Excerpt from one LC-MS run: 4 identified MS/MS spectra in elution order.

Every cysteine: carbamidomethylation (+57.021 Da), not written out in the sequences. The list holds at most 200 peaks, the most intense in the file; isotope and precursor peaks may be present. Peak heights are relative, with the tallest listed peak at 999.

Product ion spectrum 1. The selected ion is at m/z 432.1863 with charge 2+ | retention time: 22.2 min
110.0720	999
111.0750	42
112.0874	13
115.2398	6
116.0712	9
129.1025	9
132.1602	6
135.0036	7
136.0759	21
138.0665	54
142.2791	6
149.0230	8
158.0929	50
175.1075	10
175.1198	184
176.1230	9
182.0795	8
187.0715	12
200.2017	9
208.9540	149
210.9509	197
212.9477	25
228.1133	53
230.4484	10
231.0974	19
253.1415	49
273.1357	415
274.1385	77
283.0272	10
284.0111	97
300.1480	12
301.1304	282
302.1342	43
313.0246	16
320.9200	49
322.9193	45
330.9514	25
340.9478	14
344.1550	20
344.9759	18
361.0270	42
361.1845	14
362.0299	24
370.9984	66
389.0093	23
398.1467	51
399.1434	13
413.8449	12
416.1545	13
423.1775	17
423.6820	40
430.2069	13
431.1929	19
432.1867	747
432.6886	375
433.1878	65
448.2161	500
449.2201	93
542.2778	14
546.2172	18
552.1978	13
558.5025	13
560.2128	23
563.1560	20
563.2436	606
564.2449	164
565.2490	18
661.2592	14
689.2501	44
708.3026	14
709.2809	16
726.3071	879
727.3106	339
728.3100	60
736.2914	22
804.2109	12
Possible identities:
1. HYDSGER (prob. 99%)
Peak identities: [(175.12, "y1+"), (361.18, "y3+"), (448.22, "y4+"), (563.24, "y5+"), (726.31, "y6+"), (301.13, "b2+"), (416.15, "b3+"), (560.21, "b5+"), (689.25, "b6+"), (158.09, "y1-NH3+"), (344.16, "y3-NH3+"), (430.21, "y4-H2O+"), (546.22, "y5-NH3+"), (708.30, "y6-H2O+"), (709.28, "y6-NH3+"), (398.15, "b3-H2O+"), (273.14, "a2+"), (661.26, "a6+"), (423.18, "parent-H2O++"), (432.19, "parent++"), (187.07, "int. GE"), (110.07, "imm. H"), (112.09, "imm. R-NH3"), (136.08, "imm. Y"), (111.08, "imm. H isotope"), (176.12, "y1+ isotope"), (274.14, "a2+ isotope"), (302.13, "b2+ isotope"), (432.69, "parent++ isotope"), (433.19, "parent++ 2nd isotope"), (449.22, "y4+ isotope"), (564.24, "y5+ isotope"), (565.25, "y5+ 2nd isotope"), (727.31, "y6+ isotope"), (728.31, "y6+ 2nd isotope")]

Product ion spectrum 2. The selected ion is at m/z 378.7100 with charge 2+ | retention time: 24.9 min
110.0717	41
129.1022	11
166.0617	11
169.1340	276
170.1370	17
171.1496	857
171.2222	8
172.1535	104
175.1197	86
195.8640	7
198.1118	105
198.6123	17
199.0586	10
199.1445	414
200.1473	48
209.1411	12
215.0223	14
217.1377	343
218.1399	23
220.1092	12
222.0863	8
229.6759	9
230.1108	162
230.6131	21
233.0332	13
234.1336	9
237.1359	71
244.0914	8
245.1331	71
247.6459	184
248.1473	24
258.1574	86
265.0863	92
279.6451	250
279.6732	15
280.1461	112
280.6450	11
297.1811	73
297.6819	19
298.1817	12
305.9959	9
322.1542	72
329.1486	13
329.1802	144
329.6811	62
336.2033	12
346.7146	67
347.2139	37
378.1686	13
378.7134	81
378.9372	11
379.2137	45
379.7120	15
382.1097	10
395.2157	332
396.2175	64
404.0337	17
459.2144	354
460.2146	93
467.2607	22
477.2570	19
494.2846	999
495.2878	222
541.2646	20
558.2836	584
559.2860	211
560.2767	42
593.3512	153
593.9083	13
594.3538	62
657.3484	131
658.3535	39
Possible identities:
1. VVVHM[+15.9949]R (prob. 90%)
Peak identities: [(175.12, "y1+"), (322.15, "y2+"), (459.21, "y3+"), (558.28, "y4+"), (279.65, "y4++"), (657.35, "y5+"), (329.18, "y5++"), (199.14, "b2+"), (258.16, "y2-CH4SO+"), (395.22, "y3-CH4SO+"), (494.28, "y4-CH4SO+"), (247.65, "y4-CH4SO++"), (593.35, "y5-CH4SO+"), (297.18, "y5-CH4SO++"), (171.15, "a2+"), (346.71, "parent-CH4SO++"), (378.71, "parent++"), (209.14, "int. VH-CO"), (237.14, "int. VH"), (336.20, "int. VVH"), (110.07, "imm. H"), (172.15, "a2+ isotope"), (200.15, "b2+ isotope"), (248.15, "y4-CH4SO++ isotope"), (280.15, "y4++ isotope"), (280.65, "y4++ 2nd isotope"), (297.68, "y5-CH4SO++ isotope"), (298.18, "y5-CH4SO++ 2nd isotope"), (329.68, "y5++ isotope"), (347.21, "parent-CH4SO++ isotope"), (379.21, "parent++ isotope"), (379.71, "parent++ 2nd isotope"), (396.22, "y3-CH4SO+ isotope"), (460.21, "y3+ isotope"), (495.29, "y4-CH4SO+ isotope"), (559.29, "y4+ isotope"), (594.35, "y5-CH4SO+ isotope"), (658.35, "y5+ isotope")]

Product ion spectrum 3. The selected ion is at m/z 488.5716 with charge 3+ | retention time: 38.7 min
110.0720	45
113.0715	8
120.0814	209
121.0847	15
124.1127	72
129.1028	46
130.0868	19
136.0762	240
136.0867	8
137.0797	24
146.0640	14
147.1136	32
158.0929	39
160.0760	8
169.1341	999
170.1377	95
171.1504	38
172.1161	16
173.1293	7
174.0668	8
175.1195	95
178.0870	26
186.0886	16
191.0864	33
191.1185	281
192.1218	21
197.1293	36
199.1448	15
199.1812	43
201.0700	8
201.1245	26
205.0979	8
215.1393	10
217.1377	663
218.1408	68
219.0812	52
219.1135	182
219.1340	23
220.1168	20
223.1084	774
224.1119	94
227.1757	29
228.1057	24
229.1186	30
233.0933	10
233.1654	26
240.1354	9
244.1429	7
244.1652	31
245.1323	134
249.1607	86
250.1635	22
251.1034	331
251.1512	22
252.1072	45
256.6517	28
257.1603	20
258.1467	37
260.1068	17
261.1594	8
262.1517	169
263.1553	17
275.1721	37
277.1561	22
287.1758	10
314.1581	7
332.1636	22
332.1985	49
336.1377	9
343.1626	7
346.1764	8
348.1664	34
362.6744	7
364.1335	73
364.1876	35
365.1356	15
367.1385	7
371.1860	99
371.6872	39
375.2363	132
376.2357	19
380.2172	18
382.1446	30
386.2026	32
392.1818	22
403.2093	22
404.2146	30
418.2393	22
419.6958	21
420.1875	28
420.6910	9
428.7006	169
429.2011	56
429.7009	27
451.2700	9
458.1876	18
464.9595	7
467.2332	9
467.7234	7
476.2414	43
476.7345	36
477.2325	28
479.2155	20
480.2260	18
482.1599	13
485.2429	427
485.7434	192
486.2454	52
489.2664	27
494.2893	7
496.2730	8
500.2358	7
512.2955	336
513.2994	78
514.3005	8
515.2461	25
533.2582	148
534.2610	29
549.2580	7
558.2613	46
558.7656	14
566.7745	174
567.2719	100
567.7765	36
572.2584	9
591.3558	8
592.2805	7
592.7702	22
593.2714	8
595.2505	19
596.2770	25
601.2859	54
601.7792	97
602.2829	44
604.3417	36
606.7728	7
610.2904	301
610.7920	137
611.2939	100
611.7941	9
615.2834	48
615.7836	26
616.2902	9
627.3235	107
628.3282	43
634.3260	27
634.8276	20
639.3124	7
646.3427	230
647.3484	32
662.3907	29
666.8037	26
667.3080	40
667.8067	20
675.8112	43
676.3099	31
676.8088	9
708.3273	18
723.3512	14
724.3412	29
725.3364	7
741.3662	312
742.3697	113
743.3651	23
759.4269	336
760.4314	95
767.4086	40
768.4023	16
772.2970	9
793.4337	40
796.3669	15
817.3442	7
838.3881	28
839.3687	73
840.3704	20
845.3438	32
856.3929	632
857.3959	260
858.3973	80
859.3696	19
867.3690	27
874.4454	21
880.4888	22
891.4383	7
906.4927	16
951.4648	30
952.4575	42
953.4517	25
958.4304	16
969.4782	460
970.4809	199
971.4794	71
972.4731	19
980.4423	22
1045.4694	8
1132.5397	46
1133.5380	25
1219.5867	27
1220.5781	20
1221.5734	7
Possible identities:
1. LMSYLDNDHLSR (prob. 99%)
Peak identities: [(175.12, "y1+"), (262.15, "y2+"), (375.24, "y3+"), (512.30, "y4+"), (256.65, "y4++"), (627.32, "y5+"), (741.37, "y6+"), (371.19, "y6++"), (856.39, "y7+"), (428.70, "y7++"), (969.48, "y8+"), (485.24, "y8++"), (1132.54, "y9+"), (566.77, "y9++"), (610.29, "y10++"), (675.81, "y11++"), (245.13, "b2+"), (332.16, "b3+"), (601.78, "b10++"), (158.09, "y1-NH3+"), (244.14, "y2-H2O+"), (494.29, "y4-H2O+"), (724.34, "y6-NH3+"), (362.67, "y6-NH3++"), (838.39, "y7-H2O+"), (839.37, "y7-NH3+"), (419.70, "y7-H2O++"), (420.19, "y7-NH3++"), (951.46, "y8-H2O+"), (952.46, "y8-NH3+"), (476.24, "y8-H2O++"), (476.73, "y8-NH3++"), (558.26, "y9-NH3++"), (601.29, "y10-H2O++"), (666.80, "y11-H2O++"), (314.16, "b3-H2O+"), (592.77, "b10-H2O++"), (217.14, "a2+"), (173.13, "int. LS-CO"), (191.09, "int. MS-CO"), (201.07, "int. MS-H2O"), (201.12, "int. LS"), (219.08, "int. MS"), (223.11, "int. SY-CO"), (229.12, "int. LD"), (233.09, "int. SY-H2O"), (249.16, "int. YL-CO"), (251.10, "int. SY"), (251.15, "int. HL"), (277.16, "int. YL"), (343.16, "int. LDN"), (346.18, "int. SYL-H2O"), (364.13, "int. MSY-H2O"), (364.19, "int. SYL"), (367.14, "int. NDH"), (382.14, "int. MSY"), (392.18, "int. YLD"), (458.19, "int. LDND"), (479.22, "int. SYLD"), (110.07, "imm. H"), (136.08, "imm. Y"), (137.08, "imm. Y isotope"), (218.14, "a2+ isotope"), (224.11, "int. SY-CO isotope"), (250.16, "int. YL-CO isotope"), (252.11, "int. SY isotope"), (263.16, "y2+ isotope"), (365.14, "int. MSY-H2O isotope"), (371.69, "y6++ isotope"), (376.24, "y3+ isotope"), (420.69, "y7-NH3++ isotope"), (429.20, "y7++ isotope"), (429.70, "y7++ 2nd isotope"), (477.23, "y8-NH3++ isotope"), (485.74, "y8++ isotope"), (486.25, "y8++ 2nd isotope"), (513.30, "y4+ isotope"), (514.30, "y4+ 2nd isotope"), (558.77, "y9-NH3++ isotope"), (567.27, "y9++ isotope"), (567.78, "y9++ 2nd isotope"), (593.27, "b10-H2O++ isotope"), (602.28, "b10++ isotope"), (610.79, "y10++ isotope"), (611.29, "y10++ 2nd isotope"), (611.79, "y10++ 3rd isotope"), (628.33, "y5+ isotope"), (667.31, "y11-H2O++ isotope"), (667.81, "y11-H2O++ 2nd isotope"), (676.31, "y11++ isotope"), (676.81, "y11++ 2nd isotope"), (742.37, "y6+ isotope"), (840.37, "y7-NH3+ isotope"), (857.40, "y7+ isotope"), (858.40, "y7+ 2nd isotope"), (970.48, "y8+ isotope"), (971.48, "y8+ 2nd isotope"), (1133.54, "y9+ isotope")]

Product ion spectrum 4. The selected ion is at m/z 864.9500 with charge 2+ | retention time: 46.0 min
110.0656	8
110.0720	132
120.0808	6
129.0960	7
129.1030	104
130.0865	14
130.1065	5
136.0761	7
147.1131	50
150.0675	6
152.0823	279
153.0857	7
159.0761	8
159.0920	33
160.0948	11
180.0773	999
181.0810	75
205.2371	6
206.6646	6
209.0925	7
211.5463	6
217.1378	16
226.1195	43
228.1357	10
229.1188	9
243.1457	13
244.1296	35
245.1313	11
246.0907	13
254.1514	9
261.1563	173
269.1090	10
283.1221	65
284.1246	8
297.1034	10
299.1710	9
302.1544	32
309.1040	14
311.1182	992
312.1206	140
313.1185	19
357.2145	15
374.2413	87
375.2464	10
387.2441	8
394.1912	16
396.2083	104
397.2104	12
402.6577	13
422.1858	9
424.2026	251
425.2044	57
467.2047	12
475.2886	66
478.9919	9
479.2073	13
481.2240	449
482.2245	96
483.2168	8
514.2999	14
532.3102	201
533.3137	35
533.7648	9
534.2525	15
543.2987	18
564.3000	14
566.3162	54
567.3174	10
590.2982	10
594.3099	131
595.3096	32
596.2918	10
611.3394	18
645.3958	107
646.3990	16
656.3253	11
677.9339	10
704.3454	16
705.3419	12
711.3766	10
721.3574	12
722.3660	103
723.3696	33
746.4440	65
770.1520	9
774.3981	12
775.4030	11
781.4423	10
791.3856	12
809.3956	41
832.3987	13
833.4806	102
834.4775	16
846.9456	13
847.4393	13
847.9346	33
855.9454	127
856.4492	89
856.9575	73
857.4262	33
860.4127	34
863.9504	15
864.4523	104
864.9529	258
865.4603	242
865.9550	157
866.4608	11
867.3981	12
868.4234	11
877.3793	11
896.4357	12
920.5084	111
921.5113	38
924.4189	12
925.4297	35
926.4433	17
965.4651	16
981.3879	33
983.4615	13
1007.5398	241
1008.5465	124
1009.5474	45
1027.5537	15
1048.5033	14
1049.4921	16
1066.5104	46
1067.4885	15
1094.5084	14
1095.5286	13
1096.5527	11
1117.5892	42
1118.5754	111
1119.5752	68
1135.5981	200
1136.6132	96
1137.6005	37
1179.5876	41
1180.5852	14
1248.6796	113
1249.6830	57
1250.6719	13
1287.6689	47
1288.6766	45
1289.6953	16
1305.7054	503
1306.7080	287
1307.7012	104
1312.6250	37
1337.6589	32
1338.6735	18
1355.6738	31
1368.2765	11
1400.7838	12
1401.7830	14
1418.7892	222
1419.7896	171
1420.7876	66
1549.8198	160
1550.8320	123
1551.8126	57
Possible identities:
1. [+42.0106]-HMIGLQSSSTLGTLNK (prob. 99%)
Peak identities: [(147.11, "y1+"), (261.16, "y2+"), (374.24, "y3+"), (475.29, "y4+"), (532.31, "y5+"), (645.40, "y6+"), (746.44, "y7+"), (833.48, "y8+"), (920.51, "y9+"), (1007.54, "y10+"), (1135.60, "y11+"), (1248.68, "y12+"), (1305.71, "y13+"), (1418.79, "y14+"), (1549.82, "y15+"), (180.08, "b1+"), (311.12, "b2+"), (424.20, "b3+"), (481.22, "b4+"), (594.31, "b5+"), (722.37, "b6+"), (809.40, "b7+"), (896.44, "b8+"), (983.46, "b9+"), (1355.67, "b13+"), (129.10, "y1-H2O+"), (130.09, "y1-NH3+"), (243.15, "y2-H2O+"), (244.13, "y2-NH3+"), (357.21, "y3-NH3+"), (514.30, "y5-H2O+"), (1117.59, "y11-H2O+"), (1118.58, "y11-NH3+"), (1400.78, "y14-H2O+"), (791.39, "b7-H2O+"), (1066.51, "b10-H2O+"), (1067.49, "b10-NH3+"), (1179.59, "b11-H2O+"), (590.30, "b11-H2O++"), (1337.66, "b13-H2O+"), (152.08, "a1+"), (283.12, "a2+"), (396.21, "a3+"), (566.32, "a5+"), (855.95, "parent-H2O++"), (864.95, "parent++"), (159.08, "int. GT"), (217.14, "int. MI-CO"), (228.14, "int. LN"), (245.13, "int. MI"), (299.17, "int. GLQ"), (302.15, "int. MIG"), (110.07, "imm. H"), (130.11, "y1-H2O+ isotope"), (153.09, "a1+ isotope"), (181.08, "b1+ isotope"), (284.12, "a2+ isotope"), (312.12, "b2+ isotope"), (375.25, "y3+ isotope"), (397.21, "a3+ isotope"), (425.20, "b3+ isotope"), (482.22, "b4+ isotope"), (533.31, "y5+ isotope"), (567.32, "a5+ isotope"), (595.31, "b5+ isotope"), (646.40, "y6+ isotope"), (723.37, "b6+ isotope"), (834.48, "y8+ isotope"), (856.45, "parent-H2O++ isotope"), (856.96, "parent-H2O++ 2nd isotope"), (865.46, "parent++ isotope"), (865.96, "parent++ 2nd isotope"), (866.46, "parent++ 3rd isotope"), (921.51, "y9+ isotope"), (1008.55, "y10+ isotope"), (1009.55, "y10+ 2nd isotope"), (1119.58, "y11-NH3+ isotope"), (1180.59, "b11-H2O+ isotope"), (1249.68, "y12+ isotope"), (1306.71, "y13+ isotope"), (1307.70, "y13+ 2nd isotope"), (1338.67, "b13-H2O+ isotope"), (1401.78, "y14-H2O+ isotope"), (1419.79, "y14+ isotope"), (1420.79, "y14+ 2nd isotope"), (1550.83, "y15+ isotope")]

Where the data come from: This sample is of Homo sapiens origin. Digest: trypsin. Fragmentation mode: HCD.